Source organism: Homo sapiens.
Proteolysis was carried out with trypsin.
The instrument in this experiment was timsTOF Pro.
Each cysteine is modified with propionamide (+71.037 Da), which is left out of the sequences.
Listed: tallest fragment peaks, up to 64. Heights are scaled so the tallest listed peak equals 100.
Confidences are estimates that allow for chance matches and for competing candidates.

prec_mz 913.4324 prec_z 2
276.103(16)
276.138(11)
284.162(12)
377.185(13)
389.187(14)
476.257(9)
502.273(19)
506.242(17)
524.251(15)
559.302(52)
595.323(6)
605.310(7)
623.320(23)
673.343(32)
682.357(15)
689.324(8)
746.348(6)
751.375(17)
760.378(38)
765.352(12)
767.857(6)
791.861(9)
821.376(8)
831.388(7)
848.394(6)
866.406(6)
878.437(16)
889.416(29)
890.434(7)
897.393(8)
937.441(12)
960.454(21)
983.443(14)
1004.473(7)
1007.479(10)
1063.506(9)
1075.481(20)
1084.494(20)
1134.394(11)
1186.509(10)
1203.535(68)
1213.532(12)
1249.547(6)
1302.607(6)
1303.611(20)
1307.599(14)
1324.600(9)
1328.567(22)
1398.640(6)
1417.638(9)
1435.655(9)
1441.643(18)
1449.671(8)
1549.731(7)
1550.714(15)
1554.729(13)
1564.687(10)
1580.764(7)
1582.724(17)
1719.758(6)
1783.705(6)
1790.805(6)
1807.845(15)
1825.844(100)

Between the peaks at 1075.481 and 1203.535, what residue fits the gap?
Gap of 128.054 observed, consistent with residue mass 128.059 for glutamine (Q).

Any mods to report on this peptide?
No reportable modification.

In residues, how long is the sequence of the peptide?
Peptide length = 15 residues.

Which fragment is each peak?
559.302 y4, 673.343 y5 +N, 760.378 y6 +S, 889.416 y7 +E, 960.454 y8 +A, 1075.481 y9 +D, 1203.535 y10 +Q, 1302.607 y11 +V, 1449.671 y12 +F, 1550.714 y13 +T, 276.138 b2 +FQ, 377.185 b3 +T, 524.251 b4 +F, 623.320 b5 +V, 751.375 b6 +Q, 866.406 b7 +D, 937.441 b8 +A, 1186.509 y10-NH3, 831.388 y14-NH3 2+, 506.242 b4-H2O, 605.310 b5-H2O, 848.394 b7-H2O, 1249.547 b11-H2O, 595.323 a5, 1825.844 precursor

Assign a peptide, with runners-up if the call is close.
* FQTFVQDAESNPLCR, probability 99%

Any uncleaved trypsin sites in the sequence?
No site was missed.

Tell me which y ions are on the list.
y4, y5, y6, y7, y8, y9, y10, y11, y12 and y13.

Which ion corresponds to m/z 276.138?
m/z: 276.138 | Ion: b2 | Description: the first 2 residues (FQ), charge 1+

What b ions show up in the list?
b2, b3, b4, b5, b6, b7 and b8.